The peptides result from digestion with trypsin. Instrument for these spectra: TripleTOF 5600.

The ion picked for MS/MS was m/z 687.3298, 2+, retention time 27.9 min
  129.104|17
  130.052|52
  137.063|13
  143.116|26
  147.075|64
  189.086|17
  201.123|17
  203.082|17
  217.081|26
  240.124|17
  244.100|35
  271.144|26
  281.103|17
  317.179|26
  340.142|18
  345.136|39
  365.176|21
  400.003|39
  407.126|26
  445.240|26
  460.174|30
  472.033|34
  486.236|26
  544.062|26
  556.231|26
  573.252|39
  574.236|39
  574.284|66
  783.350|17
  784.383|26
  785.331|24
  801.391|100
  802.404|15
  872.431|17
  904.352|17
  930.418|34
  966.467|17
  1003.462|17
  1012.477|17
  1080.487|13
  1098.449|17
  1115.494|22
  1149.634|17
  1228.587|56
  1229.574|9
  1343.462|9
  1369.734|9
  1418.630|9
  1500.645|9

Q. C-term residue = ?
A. Glutamine (Q)

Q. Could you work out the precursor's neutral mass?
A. 1372.645 Da. Working: subtract the proton mass 1.00728 from the m/z, then multiply by 2.

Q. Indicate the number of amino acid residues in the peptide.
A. Residues: 12.

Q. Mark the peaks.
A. y_1 +Q = 147.075, y_3 +GI = 317.179, y_4 +Q = 445.240, y_5 +E = 574.284, b_2 +DT = 217.081, b_3 +Q = 345.136, b_4 +D = 460.174, b_5 +I = 573.252, y_1-NH3 = 130.052, y_7-NH3 = 784.383, y_9-NH3 = 1012.477, b_5-NH3 = 556.231, b_7-NH3 = 783.350, a_2 = 189.086

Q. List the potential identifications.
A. DTQDINLEQGIQ
Probability correct: 0.99

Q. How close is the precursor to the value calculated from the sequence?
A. Calc. m/z 687.3308, error -1.4 ppm.